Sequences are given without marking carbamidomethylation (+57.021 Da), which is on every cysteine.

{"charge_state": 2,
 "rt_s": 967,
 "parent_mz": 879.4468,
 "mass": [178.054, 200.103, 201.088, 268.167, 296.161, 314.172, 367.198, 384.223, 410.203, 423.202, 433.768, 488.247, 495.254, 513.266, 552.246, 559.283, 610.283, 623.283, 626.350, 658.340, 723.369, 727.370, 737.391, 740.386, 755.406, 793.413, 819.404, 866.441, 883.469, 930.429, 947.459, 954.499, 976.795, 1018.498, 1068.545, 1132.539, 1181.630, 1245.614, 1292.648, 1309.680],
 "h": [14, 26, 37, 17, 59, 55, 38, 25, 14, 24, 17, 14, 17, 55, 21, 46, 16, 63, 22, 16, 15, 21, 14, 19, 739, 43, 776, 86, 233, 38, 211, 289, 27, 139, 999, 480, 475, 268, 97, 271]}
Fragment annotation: 200.103 [AQ internal] | 201.088 [b2] | 268.167 [PVA internal] | 296.161 [b3-H2O] | 314.172 [b3] | 367.198 [b4-H2O] | 384.223 [ALAQ internal] | 423.202 [y3] | 488.247 [y4-CH4SO] | 495.254 [b5-H2O] | 513.266 [b5] | 552.246 [y4] | 559.283 [y5-CH4SO] | 623.283 [y5] | 626.350 [b6] | 723.369 [b7-NH3] | 740.386 [b7] | 755.406 [y7-CH4SO] | 793.413 [b8-H2O] | 819.404 [y7] | 930.429 [y8-NH3] | 947.459 [y8] | 954.499 [y9-CH4SO] | 1018.498 [y9] | 1068.545 [y10-CH4SO] | 1132.539 [y10] | 1181.630 [y11-CH4SO] | 1245.614 [y11] | 1309.680 [y12-CH4SO]
Putative IDs:
* EALAQLNAQPVAEM(+15.99)TR, 99%
Molecular formula: C73H124N22O26S
Monoisotopic mass: 1756.8778 Da
Precursor mass error: +0.7 ppm
Matched intensity: 90%
Backbone bonds with an ion: 10 of 15
Neutral mass: 1756.879 Da
Residues the ladder does not order: E1-A2, A4-Q5, P10-V11, M14-R16

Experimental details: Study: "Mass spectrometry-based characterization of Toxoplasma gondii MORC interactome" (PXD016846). Organisms in this study: Toxoplasma gondii RH and Toxoplasma gondii PRU. Sample details: genotype: HA-Flag-tagged MORC, ku80 knockout; material: parasite cell extract, affinity purified eluate gel band; treatment: anti-FLAG pull-down of MORC. Peptides were produced with trypsin as the protease.